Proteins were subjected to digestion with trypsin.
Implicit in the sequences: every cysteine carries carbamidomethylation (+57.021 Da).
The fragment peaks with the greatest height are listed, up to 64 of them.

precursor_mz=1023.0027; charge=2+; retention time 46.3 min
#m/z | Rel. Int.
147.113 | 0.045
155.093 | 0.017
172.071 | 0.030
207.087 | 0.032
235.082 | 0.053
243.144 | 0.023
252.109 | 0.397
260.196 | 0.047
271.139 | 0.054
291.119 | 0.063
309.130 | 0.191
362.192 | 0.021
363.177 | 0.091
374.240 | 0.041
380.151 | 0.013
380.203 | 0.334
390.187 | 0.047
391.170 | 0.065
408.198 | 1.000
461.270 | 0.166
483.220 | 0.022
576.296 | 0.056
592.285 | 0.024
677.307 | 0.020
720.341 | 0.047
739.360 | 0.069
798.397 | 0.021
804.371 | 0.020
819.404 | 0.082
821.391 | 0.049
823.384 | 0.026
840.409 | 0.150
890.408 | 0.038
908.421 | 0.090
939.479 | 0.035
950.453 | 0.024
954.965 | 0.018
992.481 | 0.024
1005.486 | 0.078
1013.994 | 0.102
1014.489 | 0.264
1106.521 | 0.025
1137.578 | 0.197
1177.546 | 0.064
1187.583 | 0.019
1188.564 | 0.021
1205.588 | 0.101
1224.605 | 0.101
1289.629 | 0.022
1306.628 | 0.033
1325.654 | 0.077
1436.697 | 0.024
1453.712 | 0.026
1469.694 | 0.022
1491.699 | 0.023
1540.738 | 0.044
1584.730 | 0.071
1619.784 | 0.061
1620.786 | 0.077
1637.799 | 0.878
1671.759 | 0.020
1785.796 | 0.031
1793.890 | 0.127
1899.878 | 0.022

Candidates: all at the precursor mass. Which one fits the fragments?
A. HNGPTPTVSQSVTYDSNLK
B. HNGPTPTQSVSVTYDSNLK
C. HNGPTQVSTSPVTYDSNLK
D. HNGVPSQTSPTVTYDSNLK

It is D, HNGVPSQTSPTVTYDSNLK.

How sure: 99%
What each peak is:
* 147.113 = y1
* 260.196 = y2
* 374.240 = y3
* 461.270 = y4
* 576.296 = y5
* 739.360 = y6
* 840.409 = y7
* 939.479 = y8
* 1137.578 = y10
* 1224.605 = y11
* 1325.654 = y12
* 1453.712 = y13
* 1540.738 = y14
* 1637.799 = y15
* 819.404 = y15 2+
* 1793.890 = y17
* 252.109 = b2
* 309.130 = b3
* 408.198 = b4
* 592.285 = b6
* 720.341 = b7
* 821.391 = b8
* 908.421 = b9
* 1106.521 = b11
* 1205.588 = b12
* 1306.628 = b13
* 1469.694 = b14
* 1584.730 = b15
* 1671.759 = b16
* 1785.796 = b17
* 823.384 = y7-NH3
* 1436.697 = y13-NH3
* 1619.784 = y15-H2O
* 1620.786 = y15-NH3
* 235.082 = b2-NH3
* 291.119 = b3-H2O
* 390.187 = b4-H2O
* 391.170 = b4-NH3
* 804.371 = b8-NH3
* 890.408 = b9-H2O
* 1187.583 = b12-H2O
* 1188.564 = b12-NH3
* 380.203 = a4
* 1013.994 = precursor-H2O 2+
* 1014.489 = precursor-NH3 2+
* 172.071 = NG internal
* 271.139 = NGV internal